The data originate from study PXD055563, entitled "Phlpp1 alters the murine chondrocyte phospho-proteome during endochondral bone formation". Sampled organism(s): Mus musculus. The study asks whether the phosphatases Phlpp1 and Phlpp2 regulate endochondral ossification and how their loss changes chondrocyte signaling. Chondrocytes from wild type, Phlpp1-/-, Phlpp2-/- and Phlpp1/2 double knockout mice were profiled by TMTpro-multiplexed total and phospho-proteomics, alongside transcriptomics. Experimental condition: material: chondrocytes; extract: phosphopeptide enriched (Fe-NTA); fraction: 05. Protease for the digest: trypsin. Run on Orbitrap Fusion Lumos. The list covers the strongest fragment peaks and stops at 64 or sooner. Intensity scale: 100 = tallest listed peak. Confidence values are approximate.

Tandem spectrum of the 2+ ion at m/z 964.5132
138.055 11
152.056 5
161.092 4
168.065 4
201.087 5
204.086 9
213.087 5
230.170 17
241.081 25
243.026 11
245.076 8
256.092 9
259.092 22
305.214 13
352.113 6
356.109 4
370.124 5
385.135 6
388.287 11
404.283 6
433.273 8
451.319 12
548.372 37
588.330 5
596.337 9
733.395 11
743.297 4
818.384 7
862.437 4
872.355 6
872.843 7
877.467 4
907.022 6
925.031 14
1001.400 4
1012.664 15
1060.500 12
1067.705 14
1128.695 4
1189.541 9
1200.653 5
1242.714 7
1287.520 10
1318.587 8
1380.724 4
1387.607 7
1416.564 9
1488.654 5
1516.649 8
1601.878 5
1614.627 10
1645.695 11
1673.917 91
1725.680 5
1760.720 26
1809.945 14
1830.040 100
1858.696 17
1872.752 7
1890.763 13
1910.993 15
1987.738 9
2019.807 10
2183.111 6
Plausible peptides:
1) (tmtpro)-VS(ph)DDDK(tmtpro)EK(tmtpro), probability 0.90
Modified residues: a TMTpro tag on the N-terminus, phosphorylation on S2, a TMTpro tag on K6 and a TMTpro tag on K8
Mass error: -0.1 ppm
Intensity explained: 8%
Cleavages seen: 4 of 7
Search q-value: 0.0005
Protein: Protein LYRIC (Mtdh, Q80WJ7)
Residues: 422-429
Protein's organism: Mus musculus
Observed mass: 1927.012 Da
Order not shown by the fragments: S2-D3, K6-E7
Peak assignments: 305.21 whole tag, 404.28 b1, 451.32 y1, 588.33 b3-98, 818.38 b5-98, 1012.66 y3, 1242.71 y5